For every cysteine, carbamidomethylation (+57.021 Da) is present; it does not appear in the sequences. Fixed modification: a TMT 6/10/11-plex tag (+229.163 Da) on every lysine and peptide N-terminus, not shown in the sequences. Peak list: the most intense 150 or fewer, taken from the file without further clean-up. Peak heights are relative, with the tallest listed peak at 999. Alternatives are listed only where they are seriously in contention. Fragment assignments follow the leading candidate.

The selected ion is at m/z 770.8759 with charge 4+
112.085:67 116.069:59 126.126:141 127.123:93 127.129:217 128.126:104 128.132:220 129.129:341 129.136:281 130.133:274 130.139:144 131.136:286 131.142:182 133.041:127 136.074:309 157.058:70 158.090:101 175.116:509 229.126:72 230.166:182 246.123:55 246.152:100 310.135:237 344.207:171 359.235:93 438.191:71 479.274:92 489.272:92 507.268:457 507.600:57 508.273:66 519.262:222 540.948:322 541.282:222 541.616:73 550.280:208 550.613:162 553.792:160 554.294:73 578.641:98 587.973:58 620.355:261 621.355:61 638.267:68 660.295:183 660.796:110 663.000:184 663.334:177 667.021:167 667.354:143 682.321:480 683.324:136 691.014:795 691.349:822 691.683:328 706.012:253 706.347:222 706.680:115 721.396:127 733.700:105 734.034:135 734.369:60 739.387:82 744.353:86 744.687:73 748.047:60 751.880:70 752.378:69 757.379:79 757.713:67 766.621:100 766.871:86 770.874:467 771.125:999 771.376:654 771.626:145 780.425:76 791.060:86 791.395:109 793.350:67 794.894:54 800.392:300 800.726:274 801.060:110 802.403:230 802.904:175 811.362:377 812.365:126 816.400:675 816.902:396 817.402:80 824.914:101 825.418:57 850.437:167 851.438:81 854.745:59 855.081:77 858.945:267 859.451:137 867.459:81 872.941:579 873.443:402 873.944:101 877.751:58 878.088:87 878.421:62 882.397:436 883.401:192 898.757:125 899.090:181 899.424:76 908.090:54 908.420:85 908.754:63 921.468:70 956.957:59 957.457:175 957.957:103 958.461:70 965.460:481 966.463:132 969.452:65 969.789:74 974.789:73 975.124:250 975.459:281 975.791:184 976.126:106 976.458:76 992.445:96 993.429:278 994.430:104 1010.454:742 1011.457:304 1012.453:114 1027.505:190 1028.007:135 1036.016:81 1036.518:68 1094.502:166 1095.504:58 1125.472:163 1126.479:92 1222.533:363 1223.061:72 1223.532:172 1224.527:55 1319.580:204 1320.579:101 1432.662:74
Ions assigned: 175.116 y1+; 246.152 y2+; 359.235 y3+; 519.262 y4+; 682.321 y5+; 811.362 y6+; 882.397 y7+; 1010.454 y8+; 1125.472 y9+; 1222.533 y10+; 1319.580 y11+; 660.295 y11++; 1432.662 y12+; 663.000 y16+++; 706.012 y17+++; 744.353 y18+++; 344.207 b1+; 507.268 b2+; 620.355 b3+; 721.396 b4+; 850.437 b5+; 965.460 b6+; 1094.502 b7+; 824.914 b11++; 550.280 b11+++; 587.973 b12+++; 1036.016 b15++; 691.014 b15+++; 733.700 b16+++; 757.379 b17+++; 800.392 b18+++; 854.745 b19+++; 908.090 b20+++; 158.090 y1-NH3+; 229.126 y2-NH3+; 793.350 y6-H2O+; 992.445 y8-H2O+; 993.429 y8-NH3+; 751.880 b10-NH3++; 816.400 b11-NH3++; 872.941 b12-NH3++; 921.468 b13-NH3++; 1027.505 b15-NH3++; 479.274 a2+; 766.621 prec-NH3++++; 770.874 prec++++; 310.135 PPD internal; 438.191 PPDQ internal; 638.267 PPDQAE internal; 112.085 imm(R-NH3); 133.041 imm(C(cam)); 136.074 imm(Y); 230.166 intact tag; 126.126 tag reporter; 127.123 tag reporter; 127.129 tag reporter; 128.126 tag reporter; 128.132 tag reporter; 129.129 tag reporter; 129.136 tag reporter; 130.133 tag reporter; 130.139 tag reporter; 131.136 tag reporter; 131.142 tag reporter; 508.273 b2+ 13C; 550.613 b11+++ 13C; 621.355 b3+ 13C; 660.796 y11++ 13C; 663.334 y16+++ 13C; 683.324 y5+ 13C; 691.349 b15+++ 13C; 691.683 b15+++ 13C2; 706.347 y17+++ 13C; 706.680 y17+++ 13C2; 734.034 b16+++ 13C; 734.369 b16+++ 13C2; 744.687 y18+++ 13C; 752.378 b10-NH3++ 13C; 757.713 b17+++ 13C; 766.871 prec-NH3++++ 13C; 771.125 prec++++ 13C; 771.376 prec++++ 13C2; 771.626 prec++++ 13C3; 800.726 b18+++ 13C; 801.060 b18+++ 13C2; 812.365 y6+ 13C; 816.902 b11-NH3++ 13C; 817.402 b11-NH3++ 13C2; 825.418 b11++ 13C; 851.438 b5+ 13C; 855.081 b19+++ 13C; 873.443 b12-NH3++ 13C; 873.944 b12-NH3++ 13C2; 883.401 y7+ 13C; 908.420 b20+++ 13C; 908.754 b20+++ 13C2; 966.463 b6+ 13C; 994.430 y8-NH3+ 13C; 1011.457 y8+ 13C; 1012.453 y8+ 13C2; 1028.007 b15-NH3++ 13C; 1036.518 b15++ 13C; 1095.504 b7+ 13C; 1126.479 y9+ 13C; 1223.532 y10+ 13C; 1224.527 y10+ 13C2; 1320.579 y11+ 13C
Top candidate: NYITEDELRRELPPDQAEYCIAR - 99%
Modified residues: only the fixed ones
Formula: C130[13C]4H211N36[15N]O44S
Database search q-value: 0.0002
Protein: Alpha-actinin-1 (Actn1, Q7TPR4)
Species: Mus musculus
Residues whose order the peaks leave open: L8-E11

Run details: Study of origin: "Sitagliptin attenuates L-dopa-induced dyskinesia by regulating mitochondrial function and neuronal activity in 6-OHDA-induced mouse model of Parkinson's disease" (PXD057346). Organism of origin: Mus musculus. Proteins were cut into peptides with trypsin. MS/MS on Orbitrap Exploris 240, fragmentation by HCD.